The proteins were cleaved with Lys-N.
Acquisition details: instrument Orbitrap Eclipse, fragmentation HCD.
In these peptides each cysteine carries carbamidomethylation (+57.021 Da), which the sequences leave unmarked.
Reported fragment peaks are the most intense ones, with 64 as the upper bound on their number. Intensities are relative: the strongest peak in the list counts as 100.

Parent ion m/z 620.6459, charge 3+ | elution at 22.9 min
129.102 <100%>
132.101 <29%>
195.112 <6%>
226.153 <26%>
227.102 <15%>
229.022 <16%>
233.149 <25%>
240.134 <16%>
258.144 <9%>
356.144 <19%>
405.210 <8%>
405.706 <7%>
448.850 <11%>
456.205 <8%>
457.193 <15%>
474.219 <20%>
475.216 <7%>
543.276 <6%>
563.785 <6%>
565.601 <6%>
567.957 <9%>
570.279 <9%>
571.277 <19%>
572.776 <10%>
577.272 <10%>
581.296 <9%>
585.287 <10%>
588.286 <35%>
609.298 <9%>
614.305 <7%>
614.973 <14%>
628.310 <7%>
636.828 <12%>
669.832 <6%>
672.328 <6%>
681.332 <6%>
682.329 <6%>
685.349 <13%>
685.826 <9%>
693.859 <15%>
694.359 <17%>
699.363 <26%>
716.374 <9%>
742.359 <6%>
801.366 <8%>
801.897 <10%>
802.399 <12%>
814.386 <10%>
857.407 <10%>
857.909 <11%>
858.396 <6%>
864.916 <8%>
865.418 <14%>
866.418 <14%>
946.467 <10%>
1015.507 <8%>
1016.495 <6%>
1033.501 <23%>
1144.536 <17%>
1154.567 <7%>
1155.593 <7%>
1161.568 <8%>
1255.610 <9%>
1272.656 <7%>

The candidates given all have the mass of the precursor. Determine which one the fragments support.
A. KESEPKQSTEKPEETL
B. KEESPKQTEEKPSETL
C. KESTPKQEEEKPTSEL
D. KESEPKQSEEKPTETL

Candidate A, KESEPKQSTEKPEETL.

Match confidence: 99%
Marked peaks: 588.29 [y5], 132.10 [y1], 226.15 [PK internal], 699.36 [b6], 233.15 [y2], 1033.50 [y9], 474.22 [b4], 356.14 [PEE internal], 571.28 [b5], 694.36 [y12++ isotope], 1144.54 [b10], 240.13 [b2-H2O], 457.19 [b4-NH3], 693.86 [y12++], 227.10 [EP internal], 866.42 [y15++], 614.97 [precursor-NH3+++], 865.42 [b15++ isotope], 685.35 [b12++], 636.83 [b11++], 802.40 [y14++ isotope], 857.91 [y15-NH3++], 801.90 [y14++], 814.39 [b14++], 572.78 [b10++], 946.47 [y8], 857.41 [y15-H2O++], 570.28 [y5-H2O], 716.37 [y6], 258.14 [b2], 1255.61 [b11-NH3], 1015.51 [b9], 1161.57 [y10], 456.21 [b4-H2O], 864.92 [b15++], 405.21 [b7-H2O++], 405.71 [b7-NH3++], 1272.66 [b11], 628.31 [b11-NH3++], 682.33 [b6-NH3], 543.28 [a5]